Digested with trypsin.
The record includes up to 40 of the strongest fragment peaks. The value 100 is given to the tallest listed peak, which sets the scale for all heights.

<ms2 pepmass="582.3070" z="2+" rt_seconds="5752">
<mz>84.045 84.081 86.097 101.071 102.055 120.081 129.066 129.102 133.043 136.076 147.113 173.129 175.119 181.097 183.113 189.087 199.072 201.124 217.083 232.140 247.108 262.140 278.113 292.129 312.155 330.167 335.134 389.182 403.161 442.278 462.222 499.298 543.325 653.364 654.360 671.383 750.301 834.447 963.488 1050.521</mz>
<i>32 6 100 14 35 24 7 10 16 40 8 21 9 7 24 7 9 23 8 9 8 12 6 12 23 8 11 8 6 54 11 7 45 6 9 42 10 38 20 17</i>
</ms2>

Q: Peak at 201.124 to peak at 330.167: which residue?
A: Spacing 129.043 -> glutamate (E), residue mass 129.043.

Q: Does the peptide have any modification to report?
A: Negative.

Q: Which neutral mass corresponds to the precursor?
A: The m/z less the proton mass (1.00728), all multiplied by 2, is 1162.599 Da.

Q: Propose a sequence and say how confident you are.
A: LSEYQTPLGR (0.99)

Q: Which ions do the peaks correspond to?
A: immonium L/I = 86.10; y4 = 442.28; y5 = 543.33; y6 = 671.38; immonium Y = 136.08; y7 = 834.45; immonium E = 102.06; immonium E-H2O = 84.05; b2-H2O = 183.11; b3-H2O = 312.16; b2 = 201.12; a2 = 173.13; y8 = 963.49; y9 = 1050.52; immonium Q = 101.07; YQ internal = 292.13; y2 = 232.14; SE-H2O internal = 199.07; y1 = 175.12; y6-NH3 = 654.36; SE internal = 217.08; b3 = 330.17; SE-CO internal = 189.09

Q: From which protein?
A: Valine--tRNA ligase (valS, A0AB74KJ98, Helicobacter pylori), residues 607 to 616.

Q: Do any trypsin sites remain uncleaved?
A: No missed sites.

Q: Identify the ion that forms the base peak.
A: You are looking at immonium L/I at m/z 86.097, which corresponds to the immonium ion of leucine or isoleucine.

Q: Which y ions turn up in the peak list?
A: y1, y2, y4, y5, y6, y7, y8 and y9.